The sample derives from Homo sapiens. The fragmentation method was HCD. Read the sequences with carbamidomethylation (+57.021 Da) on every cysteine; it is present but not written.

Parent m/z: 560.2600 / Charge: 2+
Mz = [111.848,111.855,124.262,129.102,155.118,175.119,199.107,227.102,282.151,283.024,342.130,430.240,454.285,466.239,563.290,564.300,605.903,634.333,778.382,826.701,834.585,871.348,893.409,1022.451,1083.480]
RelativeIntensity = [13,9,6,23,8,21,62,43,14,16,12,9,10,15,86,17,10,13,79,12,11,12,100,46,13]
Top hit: PEDGSAPYGAR
Confidence: fairly confident
Mods: none
Calculated mass: 1118.4993 Da
Matched intensity: 74%
Bond coverage: 7 of 10
Protein match: Fructose-1,6-bisphosphatase isozyme 2 (FBP2, O00757)
Organism: Homo sapiens
Neutral mass: 1118.505 Da
Stretches of unproven order: G4-S5, Y8-A10
Fragment assignments: y9 at 893.41; y5 at 563.29; y8 at 778.38; a2 at 199.11; y10 at 1022.45; b2 at 227.10; y1 at 175.12; y4 at 466.24; y5(2+) at 282.15; y6 at 634.33; b3 at 342.13